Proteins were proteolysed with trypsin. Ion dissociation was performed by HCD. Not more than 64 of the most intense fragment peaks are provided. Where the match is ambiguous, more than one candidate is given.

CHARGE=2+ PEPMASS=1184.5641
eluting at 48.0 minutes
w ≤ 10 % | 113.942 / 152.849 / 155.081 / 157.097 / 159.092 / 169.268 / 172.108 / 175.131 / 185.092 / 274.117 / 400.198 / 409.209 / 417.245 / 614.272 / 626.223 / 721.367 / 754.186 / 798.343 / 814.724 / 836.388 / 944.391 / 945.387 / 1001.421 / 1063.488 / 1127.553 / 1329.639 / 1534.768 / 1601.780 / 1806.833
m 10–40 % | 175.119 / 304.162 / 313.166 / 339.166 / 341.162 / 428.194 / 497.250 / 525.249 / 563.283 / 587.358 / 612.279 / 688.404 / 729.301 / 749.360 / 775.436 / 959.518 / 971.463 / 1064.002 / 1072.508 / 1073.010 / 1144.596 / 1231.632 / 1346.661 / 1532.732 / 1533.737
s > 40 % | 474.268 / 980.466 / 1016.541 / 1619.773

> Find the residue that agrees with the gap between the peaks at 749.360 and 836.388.
Here the gap is 87.028, a match for serine (S) with its residue mass of 87.032.

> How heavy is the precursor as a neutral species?
2367.114 Da, found by subtracting 1.00728 from the m/z and multiplying the difference by 2.

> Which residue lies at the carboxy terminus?
R, that is, arginine.

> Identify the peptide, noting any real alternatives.
1. (-17.03)-QLPSPGWSWDSQGPSSTLGLER - 99%

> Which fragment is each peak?
PG internal 155.08
PS-CO internal 157.10
imm(W) 159.09
y1 175.12
PS internal 185.09
WS internal 274.12
y2 304.16
PSPG internal 339.17
PGW internal 341.16
b4 409.21
y3 417.25
SPGW internal 428.19
y4 474.27
PSPGW internal 525.25
b6 563.28
y5 587.36
PSPGWS internal 612.28
PGWSW internal 614.27
y6 688.40
a7 721.37
PGWSWD internal 729.30
b7 749.36
y7 775.44
b8 836.39
y9 959.52
y18-H2O++ 971.46
y18++ 980.47
y10 1016.54
y20-NH3++ 1064.00
y20++ 1072.51
y20++ isotope 1073.01
y11 1144.60
y12 1231.63
y13-NH3 1329.64
y13 1346.66
y14 1532.73
y14 isotope 1533.74
y15 1619.77

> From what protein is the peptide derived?
Pseudouridylate synthase TRUB2, mitochondrial (TRUB2, O95900), residues 306 to 327.

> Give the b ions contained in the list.
b4, b6, b7 and b8.